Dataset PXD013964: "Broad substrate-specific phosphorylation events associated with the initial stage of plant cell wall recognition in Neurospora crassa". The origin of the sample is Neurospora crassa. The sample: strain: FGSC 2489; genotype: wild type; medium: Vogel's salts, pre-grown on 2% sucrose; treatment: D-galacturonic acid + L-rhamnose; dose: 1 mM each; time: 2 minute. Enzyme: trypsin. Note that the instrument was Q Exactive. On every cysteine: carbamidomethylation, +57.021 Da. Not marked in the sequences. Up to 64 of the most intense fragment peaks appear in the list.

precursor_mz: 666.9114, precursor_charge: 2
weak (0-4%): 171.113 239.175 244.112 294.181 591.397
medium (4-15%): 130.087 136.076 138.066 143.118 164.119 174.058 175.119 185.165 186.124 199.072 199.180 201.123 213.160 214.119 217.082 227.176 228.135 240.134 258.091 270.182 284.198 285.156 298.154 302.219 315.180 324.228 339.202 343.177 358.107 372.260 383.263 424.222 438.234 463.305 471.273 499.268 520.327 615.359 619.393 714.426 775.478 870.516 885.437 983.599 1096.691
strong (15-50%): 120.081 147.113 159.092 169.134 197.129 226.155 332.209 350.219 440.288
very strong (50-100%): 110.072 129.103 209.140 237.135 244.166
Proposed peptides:
1) HVILGVVGWKPK	99%
Monoisotopic mass: 1331.8078 Da
Error: +0.4 ppm
Share of listed intensity explained: 72%
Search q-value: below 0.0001
From protein: Eukaryotic translation initiation factor 3 subunit D (NCU07380, Q7S2I2)
Residues: 506-517
Explained peaks: 110.072 = immonium H, 129.103 = y1-H2O, 130.087 = y1-NH3, 143.118 = internal LG-CO, 147.113 = y1, 159.092 = immonium W, 171.113 = internal LG, 185.165 = internal VI-CO, 199.180 = internal IL-CO, 209.140 = a2, 213.160 = internal VI, 226.155 = y2-H2O, 227.176 = internal IL, 237.135 = b2, 244.166 = y2, 270.182 = internal LGV, 284.198 = internal ILG, 315.180 = internal WK, 332.209 = b3-H2O, 343.177 = internal VGW, 350.219 = b3, 372.260 = y3, 383.263 = internal VILG, 463.305 = b4, 471.273 = internal VGWK, 520.327 = b5, 591.397 = a6, 615.359 = y5, 619.393 = b6, 714.426 = y6, 775.478 = b8, 870.516 = y8, 983.599 = y9, 1096.691 = y10